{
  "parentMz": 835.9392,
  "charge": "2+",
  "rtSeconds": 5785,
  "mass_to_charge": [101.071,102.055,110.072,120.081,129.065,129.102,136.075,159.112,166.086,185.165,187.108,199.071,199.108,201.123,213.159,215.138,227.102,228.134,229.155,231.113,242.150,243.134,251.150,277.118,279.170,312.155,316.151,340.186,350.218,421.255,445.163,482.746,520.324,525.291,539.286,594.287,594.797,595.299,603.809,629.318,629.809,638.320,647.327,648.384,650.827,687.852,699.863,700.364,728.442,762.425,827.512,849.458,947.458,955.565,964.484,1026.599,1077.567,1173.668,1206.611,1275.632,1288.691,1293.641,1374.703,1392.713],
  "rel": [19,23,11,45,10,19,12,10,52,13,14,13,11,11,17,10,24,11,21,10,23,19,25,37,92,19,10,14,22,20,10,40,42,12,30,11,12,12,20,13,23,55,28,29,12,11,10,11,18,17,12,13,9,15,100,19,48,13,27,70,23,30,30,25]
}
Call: LHVAVQNSDIESVLF
Estimated confidence: very high
PTMs: none; Calculated monoisotopic mass: 1669.8675 Da; Explained intensity: 71%; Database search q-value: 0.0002; Organism: Homo sapiens; Residues the ladder does not order: L1-H2
Fragment ions: y1 = 166.09, y2 = 279.17, b2 = 251.15, b3 = 350.22, b4 = 421.26, b5 = 520.32, b6 = 648.38, b7 = 762.43, b8 = 849.46, b9 = 964.48, b9++ = 482.75, b10 = 1077.57, b10++ = 539.29, b11 = 1206.61, b11++ = 603.81, b12 = 1293.64, b12++ = 647.33, b13 = 1392.71, b9-NH3 = 947.46, b11-NH3++ = 595.30, b12-H2O = 1275.63, b12-H2O++ = 638.32, b13-H2O = 1374.70, b13-H2O++ = 687.85, internal SV-CO = 159.11, internal VL-CO = 185.17, internal SV = 187.11, internal VL = 213.16, internal IE-CO = 215.14, internal VQ = 228.13, internal IE = 243.13, internal SDI = 316.15, imm. Q = 101.07, imm. E = 102.06, imm. H = 110.07, imm. F = 120.08

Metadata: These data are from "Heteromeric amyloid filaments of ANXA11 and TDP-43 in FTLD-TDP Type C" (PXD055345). The sample comes from Homo sapiens. Sarkosyl-insoluble filaments were extracted from cortex of individuals with FTLD-TDP Type C and analysed by chymotryptic peptide mass spectrometry. The aim was to identify the proteins that make up the filaments, including ANXA11 together with TDP-43. Runs are STAGE-tip peptide fractions from two individuals. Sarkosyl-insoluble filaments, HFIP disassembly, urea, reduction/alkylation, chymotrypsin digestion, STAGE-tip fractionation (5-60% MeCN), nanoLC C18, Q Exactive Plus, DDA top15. Proteins were proteolysed with chymotrypsin. Instrument: Q Exactive Plus, HCD.